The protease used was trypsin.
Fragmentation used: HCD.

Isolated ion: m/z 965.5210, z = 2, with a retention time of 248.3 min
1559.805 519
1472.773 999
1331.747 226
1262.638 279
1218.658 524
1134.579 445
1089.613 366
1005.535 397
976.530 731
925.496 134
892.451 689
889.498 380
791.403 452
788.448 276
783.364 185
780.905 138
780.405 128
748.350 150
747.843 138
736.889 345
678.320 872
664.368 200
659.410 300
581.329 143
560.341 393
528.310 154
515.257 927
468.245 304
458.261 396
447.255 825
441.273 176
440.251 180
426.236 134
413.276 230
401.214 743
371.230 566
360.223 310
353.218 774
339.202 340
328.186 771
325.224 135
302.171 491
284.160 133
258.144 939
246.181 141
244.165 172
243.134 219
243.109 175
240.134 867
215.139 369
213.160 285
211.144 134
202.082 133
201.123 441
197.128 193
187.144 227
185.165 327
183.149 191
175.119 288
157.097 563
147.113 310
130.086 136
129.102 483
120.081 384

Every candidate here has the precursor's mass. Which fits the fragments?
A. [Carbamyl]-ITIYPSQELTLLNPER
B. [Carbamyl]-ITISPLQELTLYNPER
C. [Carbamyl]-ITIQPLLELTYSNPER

Choice B, [Carbamyl]-ITISPLQELTLYNPER. Matching b and y ions: 8 for A, 18 for B and 8 for C.

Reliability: very high, 99%
Annotation: y12 at 1472.773 | b2 at 258.144 | y4 at 515.257 | y5 at 678.320 | b2-H2O at 240.134 | b3-H2O at 353.218 | y3 at 401.214 | y7 at 892.451 | b3 at 371.230 | b1 at 157.097 | y13 at 1559.805 | TIS internal at 302.171 | a1 at 129.102 | y6 at 791.403 | y9 at 1134.579 | IS internal at 201.123 | y8 at 1005.535 | b4 at 458.261 | TI internal at 215.139 | y12²⁺ at 736.889 | PLQ internal at 339.202 | PLQE internal at 468.245 | y1 at 175.119 | y10 at 1262.638 | TI-CO internal at 187.144 | EL internal at 243.134 | TI-H2O internal at 197.128 | PL-CO internal at 183.149 | b4-H2O at 440.251 | PLQEL internal at 581.329 | y13²⁺ isotope at 780.905 | b8 at 925.496 | PL internal at 211.144 | SPLQ internal at 426.236 | TIS-H2O internal at 284.160 | y13²⁺ at 780.405